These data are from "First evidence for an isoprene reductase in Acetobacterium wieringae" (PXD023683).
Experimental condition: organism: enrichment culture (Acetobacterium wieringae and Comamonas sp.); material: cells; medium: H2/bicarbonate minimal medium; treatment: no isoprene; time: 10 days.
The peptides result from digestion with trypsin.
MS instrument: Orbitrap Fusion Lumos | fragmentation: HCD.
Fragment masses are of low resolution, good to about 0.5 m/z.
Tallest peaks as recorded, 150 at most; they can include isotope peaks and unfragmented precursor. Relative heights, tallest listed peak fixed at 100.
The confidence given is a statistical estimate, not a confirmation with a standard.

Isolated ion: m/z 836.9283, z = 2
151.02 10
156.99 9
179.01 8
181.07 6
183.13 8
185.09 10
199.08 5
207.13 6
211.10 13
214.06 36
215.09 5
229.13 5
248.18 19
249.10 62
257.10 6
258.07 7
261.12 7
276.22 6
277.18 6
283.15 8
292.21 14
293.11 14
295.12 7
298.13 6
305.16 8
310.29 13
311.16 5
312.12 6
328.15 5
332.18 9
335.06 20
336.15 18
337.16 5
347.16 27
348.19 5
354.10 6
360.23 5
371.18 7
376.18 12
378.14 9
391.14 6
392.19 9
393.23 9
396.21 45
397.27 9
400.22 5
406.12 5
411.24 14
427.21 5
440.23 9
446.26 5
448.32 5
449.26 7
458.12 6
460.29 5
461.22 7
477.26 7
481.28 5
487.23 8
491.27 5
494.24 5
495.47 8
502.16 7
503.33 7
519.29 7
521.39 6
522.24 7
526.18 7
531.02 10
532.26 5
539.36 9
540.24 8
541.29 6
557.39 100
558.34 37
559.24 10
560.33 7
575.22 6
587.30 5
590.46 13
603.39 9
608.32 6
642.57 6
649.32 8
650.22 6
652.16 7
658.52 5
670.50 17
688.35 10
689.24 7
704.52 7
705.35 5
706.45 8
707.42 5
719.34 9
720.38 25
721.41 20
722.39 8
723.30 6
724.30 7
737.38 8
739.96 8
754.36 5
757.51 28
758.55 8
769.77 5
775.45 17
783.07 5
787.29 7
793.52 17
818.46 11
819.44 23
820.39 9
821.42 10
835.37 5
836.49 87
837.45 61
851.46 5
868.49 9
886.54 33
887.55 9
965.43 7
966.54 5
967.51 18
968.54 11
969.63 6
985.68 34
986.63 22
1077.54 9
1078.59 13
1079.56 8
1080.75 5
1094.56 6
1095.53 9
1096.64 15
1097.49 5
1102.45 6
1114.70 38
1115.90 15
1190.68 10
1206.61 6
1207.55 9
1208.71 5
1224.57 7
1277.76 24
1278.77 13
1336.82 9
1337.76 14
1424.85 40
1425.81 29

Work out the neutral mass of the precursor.
Result 1671.842 Da; calc: (m/z − 1.00728) × 2.

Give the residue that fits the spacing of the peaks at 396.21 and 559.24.
The residue matching the gap of 163.03 is tyrosine (Y), residue mass 163.06.

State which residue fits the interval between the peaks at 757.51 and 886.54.
The gap amounts to 129.03; the matching residue is glutamate (E) at residue mass 129.04.

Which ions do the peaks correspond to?
248.18 y2 +TK; 347.16 y3 +V; 460.29 y4 +I; 557.39 y5 +P; 670.50 y6 +L; 757.51 y7 +S; 886.54 y8 +E; 985.68 y9 +V; 1114.70 y10 +E; 1277.76 y11 +Y; 1424.85 y12 +F; 249.10 b2 +TM[+15.9949]; 396.21 b3 +F; 559.24 b4 +Y; 688.35 b5 +E; 787.29 b6 +V; 539.36 y5-H2O; 1096.64 y10-H2O; 378.14 b3-H2O; 397.27 b3 13C; 558.34 y5 13C; 758.55 y7 13C; 887.55 y8 13C; 986.63 y9 13C; 1097.49 y10-H2O 13C; 1115.90 y10 13C; 1278.77 y11 13C

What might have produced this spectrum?
TM[+15.9949]FYEVESLPIVTK
Reliability: 99%

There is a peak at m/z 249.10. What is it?
You are looking at b2 at m/z 249.10, which corresponds to the first 2 residues (TM), charge 1+.

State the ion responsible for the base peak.
The ion y5 gives the peak at m/z 557.39; it corresponds to the last 5 residues (PIVTK), charge 1+.